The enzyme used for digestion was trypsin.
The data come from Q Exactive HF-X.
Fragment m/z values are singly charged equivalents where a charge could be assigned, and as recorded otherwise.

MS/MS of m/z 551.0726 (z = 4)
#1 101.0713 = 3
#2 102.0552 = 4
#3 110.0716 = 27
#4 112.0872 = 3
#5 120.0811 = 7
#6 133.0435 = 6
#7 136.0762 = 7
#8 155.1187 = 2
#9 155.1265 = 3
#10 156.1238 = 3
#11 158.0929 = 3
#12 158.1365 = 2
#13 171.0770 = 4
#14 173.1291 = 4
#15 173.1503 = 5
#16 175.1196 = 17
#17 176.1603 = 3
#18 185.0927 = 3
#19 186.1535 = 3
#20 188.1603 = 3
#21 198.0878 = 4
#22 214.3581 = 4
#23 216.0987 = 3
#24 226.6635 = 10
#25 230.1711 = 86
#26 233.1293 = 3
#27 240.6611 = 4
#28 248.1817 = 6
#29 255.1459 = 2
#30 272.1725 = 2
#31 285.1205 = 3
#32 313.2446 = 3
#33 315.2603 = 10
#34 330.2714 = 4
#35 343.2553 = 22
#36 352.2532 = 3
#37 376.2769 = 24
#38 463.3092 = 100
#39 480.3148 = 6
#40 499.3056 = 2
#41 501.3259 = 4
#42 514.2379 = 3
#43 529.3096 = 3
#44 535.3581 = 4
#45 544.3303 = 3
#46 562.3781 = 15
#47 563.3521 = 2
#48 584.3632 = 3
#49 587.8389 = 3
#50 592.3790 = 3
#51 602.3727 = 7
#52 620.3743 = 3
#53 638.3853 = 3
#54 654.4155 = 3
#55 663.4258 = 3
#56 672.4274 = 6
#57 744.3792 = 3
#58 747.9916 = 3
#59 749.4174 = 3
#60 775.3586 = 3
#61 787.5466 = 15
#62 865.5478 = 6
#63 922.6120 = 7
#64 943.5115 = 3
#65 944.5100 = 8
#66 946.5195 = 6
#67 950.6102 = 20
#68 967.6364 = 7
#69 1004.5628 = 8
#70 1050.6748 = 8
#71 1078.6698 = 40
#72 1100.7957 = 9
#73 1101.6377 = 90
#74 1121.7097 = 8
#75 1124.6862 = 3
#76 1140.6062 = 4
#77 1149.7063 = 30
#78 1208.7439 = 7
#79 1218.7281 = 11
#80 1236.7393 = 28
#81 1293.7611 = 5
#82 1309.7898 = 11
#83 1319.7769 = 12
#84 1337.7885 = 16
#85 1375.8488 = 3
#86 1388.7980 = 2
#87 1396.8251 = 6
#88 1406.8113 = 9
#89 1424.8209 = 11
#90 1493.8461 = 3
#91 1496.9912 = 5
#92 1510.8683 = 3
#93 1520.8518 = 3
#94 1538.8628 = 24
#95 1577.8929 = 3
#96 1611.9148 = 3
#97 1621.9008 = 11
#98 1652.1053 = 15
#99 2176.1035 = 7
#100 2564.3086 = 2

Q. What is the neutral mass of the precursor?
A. Subtract 1.00728 from the m/z and multiply the result by 4: 2200.261 Da.

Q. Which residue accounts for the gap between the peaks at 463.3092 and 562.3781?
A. A gap of 99.0689 fits valine (V), residue mass 99.0684.

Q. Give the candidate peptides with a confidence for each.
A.
- [+229.1629]-LSK[+229.1629]YQASTSNTVSK[+229.1629]	almost certain, 99%

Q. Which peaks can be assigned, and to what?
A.
101.0713	immonium Q
136.0762	immonium Y
198.0878	internal NT-H2O
216.0987	internal NT
230.1711	tag ion
315.2603	a1
343.2553	b1
376.2769	y1
463.3092	y2
562.3781	y3
663.4258	y4
787.5466	b3
922.6120	a4
950.6102	b4
1050.6748	a5
1078.6698	b5
1121.7097	a6
1149.7063	b6
1208.7439	a7
1218.7281	b7-H2O
1236.7393	b7
1309.7898	a8
1319.7769	b8-H2O
1337.7885	b8
1396.8251	a9
1406.8113	b9-H2O
1424.8209	b9
1510.8683	a10
1520.8518	b10-H2O
1538.8628	b10
1621.9008	b11-H2O

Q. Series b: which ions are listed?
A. b1, b3, b4, b5, b6, b7, b8, b9 and b10.

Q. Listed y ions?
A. y1, y2, y3 and y4.

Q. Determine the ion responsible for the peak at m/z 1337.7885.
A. The ion b8 accounts for m/z 1337.7885: the first 8 residues (LSKYQAST), charge 1+.

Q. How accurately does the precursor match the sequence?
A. Taking 551.0741 as the calculated m/z, the error equals -2.7 ppm.